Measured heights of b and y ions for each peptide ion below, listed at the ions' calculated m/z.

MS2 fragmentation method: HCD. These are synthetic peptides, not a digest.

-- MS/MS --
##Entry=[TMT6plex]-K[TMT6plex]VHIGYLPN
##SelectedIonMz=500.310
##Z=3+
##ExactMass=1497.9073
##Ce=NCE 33
m/z,int,Ion
133.061,0.04,y1
230.114,0.65,y2
343.198,0.02,y3
343.752,0.01,b2^2+
412.281,0.24,b3^2+
468.823,0.13,b4^2+
497.334,0.48,b5^2+
578.866,1.00,b6^2+
587.428,0.01,b1
635.408,0.38,b7^2+
686.497,0.01,b2

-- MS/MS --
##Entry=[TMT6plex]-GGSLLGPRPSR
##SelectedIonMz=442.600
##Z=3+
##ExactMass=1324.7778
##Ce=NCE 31
m/z,int,Ion
175.119,0.35,y1
262.151,0.02,y2
306.682,0.04,y5^2+
335.193,0.06,y6^2+
359.204,0.28,y3
391.735,0.06,y7^2+
431.245,0.38,b3
484.298,0.11,b8^2+
491.793,0.02,y9^2+
520.304,0.04,y10^2+
544.329,1.00,b4
576.340,0.19,b10^2+
657.413,0.18,b5
714.435,0.15,b6

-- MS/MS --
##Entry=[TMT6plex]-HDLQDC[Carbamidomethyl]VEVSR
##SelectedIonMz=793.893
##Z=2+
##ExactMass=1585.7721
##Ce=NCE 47
m/z,int,Ion
175.119,0.76,y1
262.151,0.23,y2
361.219,0.33,y3
367.229,0.33,b1
419.716,0.31,b5^2+
482.256,1.00,b2
490.262,0.07,y4
589.330,0.06,y5
595.340,0.33,b3
723.399,0.13,b4
749.361,0.40,y6
838.426,0.30,b5
864.388,0.05,y7
992.447,0.04,y8
998.456,0.06,b6
1097.525,0.02,b7
1105.531,0.12,y9
1220.558,0.04,y10

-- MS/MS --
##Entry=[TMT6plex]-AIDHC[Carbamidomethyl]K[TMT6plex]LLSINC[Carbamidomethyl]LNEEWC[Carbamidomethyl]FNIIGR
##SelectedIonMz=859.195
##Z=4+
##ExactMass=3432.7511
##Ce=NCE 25
m/z,int,Ion
175.119,0.05,y1
232.140,0.56,y2
345.224,0.41,y3
395.227,0.02,b6^3+
413.708,0.01,b5^2+
432.921,0.02,b7^3+
440.229,0.08,y7^2+
458.309,0.12,y4
470.616,0.06,b8^3+
499.627,0.04,b9^3+
529.318,0.04,b3
533.269,0.19,y8^2+
537.322,0.02,b10^3+
572.352,0.24,y5
575.336,0.11,b11^3+
592.337,0.03,b6^2+
597.790,0.02,y9^2+
628.679,0.45,b12^3+
648.879,0.05,b7^2+
662.311,0.03,y10^2+
666.377,0.27,b4
704.388,0.35,b14^3+
705.421,0.26,b8^2+
719.420,0.33,y6
747.403,0.66,b15^3+
748.937,0.07,b9^2+
790.417,1.00,b16^3+
805.479,0.21,b10^2+
852.443,0.21,b17^3+
862.500,0.16,b11^2+
879.451,0.60,y7
905.787,0.15,b18^3+
942.515,0.13,b12^2+
954.810,0.04,b19^3+
992.824,0.22,b20^3+
999.057,0.29,b13^2+
1030.519,0.27,b21^3+
1056.079,0.17,b14^2+
1065.530,0.70,y8
1068.213,0.04,b22^3+
1120.600,0.15,b15^2+
1185.121,0.43,b16^2+
1194.572,0.31,y9
1278.161,0.07,b17^2+
1323.615,0.15,y10
1358.177,0.02,b18^2+
1437.658,0.20,y11
1550.742,0.02,y12

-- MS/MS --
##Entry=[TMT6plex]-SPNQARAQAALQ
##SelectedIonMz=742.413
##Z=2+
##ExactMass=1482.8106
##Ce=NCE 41
m/z,int,Ion
147.076,0.41,y1
260.160,0.15,y2
317.202,0.66,b1
414.255,0.03,b2
442.251,0.16,b6^2+
477.770,0.04,b7^2+
528.298,0.23,b3
541.799,0.16,b8^2+
577.317,0.33,b9^2+
612.836,0.32,b10^2+
656.357,0.36,b4
669.378,0.14,b11^2+
727.394,0.29,b5
757.432,0.08,y7
828.469,0.11,y8
954.532,0.05,b7
956.527,0.08,y9
1070.570,0.10,y10
1082.590,0.04,b8
1153.628,0.13,b9
1167.623,1.00,y11
1224.665,0.11,b10

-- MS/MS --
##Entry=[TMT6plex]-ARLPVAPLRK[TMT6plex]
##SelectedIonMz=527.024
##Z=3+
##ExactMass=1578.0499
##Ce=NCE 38
m/z,int,Ion
229.158,0.12,b2^2+
285.700,0.07,b3^2+
301.207,0.10,b1
334.226,0.06,b4^2+
371.760,0.21,y4^2+
376.276,1.00,y1
383.760,0.17,b5^2+
407.279,0.07,y5^2+
419.279,0.29,b6^2+
457.308,0.18,b2
467.805,0.14,b7^2+
505.340,0.36,y7^2+
524.347,0.10,b8^2+
532.377,0.10,y2
561.882,0.40,y8^2+
570.393,0.08,b3
602.398,0.49,b9^2+
639.932,0.06,y9^2+
667.445,0.10,b4
742.514,0.08,y4
766.514,0.08,b5
837.551,0.14,b6
1009.672,0.07,y7

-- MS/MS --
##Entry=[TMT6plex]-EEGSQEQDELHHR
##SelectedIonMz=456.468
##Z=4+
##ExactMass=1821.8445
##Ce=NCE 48
m/z,int,Ion
156.593,0.01,y2^2+
175.119,1.00,y1
225.122,0.19,y3^2+
312.178,0.60,y2
359.213,0.96,b1
449.237,0.36,y3
488.255,0.66,b2
545.277,0.45,b3
562.321,0.15,y4
596.279,0.03,y9^2+
632.309,0.07,b4
691.363,0.07,y5
760.367,0.02,b5
806.390,0.08,y6

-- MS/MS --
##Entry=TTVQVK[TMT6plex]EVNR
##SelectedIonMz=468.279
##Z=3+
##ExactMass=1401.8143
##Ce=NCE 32
m/z,int,Ion
175.119,0.20,y1
203.103,0.14,b2
289.162,0.04,y2
388.230,0.11,y3
437.769,0.33,y5^2+
487.303,0.48,y6^2+
517.273,0.28,y4
551.333,0.99,y7^2+
600.867,1.00,y8^2+
614.859,0.05,b9^2+
651.391,0.13,y9^2+

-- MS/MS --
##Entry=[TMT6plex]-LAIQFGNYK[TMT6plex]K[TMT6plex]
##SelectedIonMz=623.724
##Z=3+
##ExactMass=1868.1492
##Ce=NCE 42
m/z,int,Ion
343.254,0.82,b1
367.270,0.06,y2^2+
376.276,0.48,y1
414.291,1.00,b2
448.802,0.09,y3^2+
505.824,0.04,y4^2+
527.375,0.51,b3
534.334,0.11,y5^2+
607.869,0.16,y6^2+
655.434,0.35,b4
671.898,0.16,y7^2+
728.440,0.11,y8^2+
733.534,0.09,y2
747.448,0.03,b9^2+
763.958,0.16,y9^2+
802.502,0.09,b5
859.524,0.05,b6
896.597,0.04,y3
973.567,0.08,b7
1010.640,0.03,y4
1067.661,0.11,y5
1136.630,0.04,b8
1214.730,0.10,y6
1342.788,0.05,y7

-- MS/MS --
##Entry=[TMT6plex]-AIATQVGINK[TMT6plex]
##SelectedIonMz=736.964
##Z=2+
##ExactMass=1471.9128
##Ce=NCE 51
m/z,int,Ion
301.207,1.00,b1
376.276,0.10,y1
414.291,0.47,b2
485.328,0.31,b3
490.319,0.08,y2
586.376,0.13,b4
603.403,0.09,y3
660.424,0.03,y4
714.435,0.08,b5
870.525,0.01,b7

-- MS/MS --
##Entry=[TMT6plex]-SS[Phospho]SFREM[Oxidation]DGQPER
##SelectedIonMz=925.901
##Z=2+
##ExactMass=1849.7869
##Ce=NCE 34
m/z,int,Ion
175.119,0.29,y1
317.202,0.05,b1
401.214,0.11,y3
484.201,0.02,b2
529.273,0.02,y4
586.294,1.00,y5
684.304,0.06,y11^2+
701.321,0.03,y6
718.301,0.01,b4
848.357,0.05,y7
874.402,0.01,b5
977.399,0.02,y8
1265.507,0.03,b8

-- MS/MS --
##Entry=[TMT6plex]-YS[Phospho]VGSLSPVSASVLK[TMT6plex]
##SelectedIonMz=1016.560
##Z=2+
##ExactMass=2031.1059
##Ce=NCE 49
m/z,int,Ion
376.276,1.00,y1
393.234,0.76,b1
489.360,0.43,y2
588.428,0.11,y3
675.460,0.12,y4
746.497,0.06,y5
833.529,0.07,y6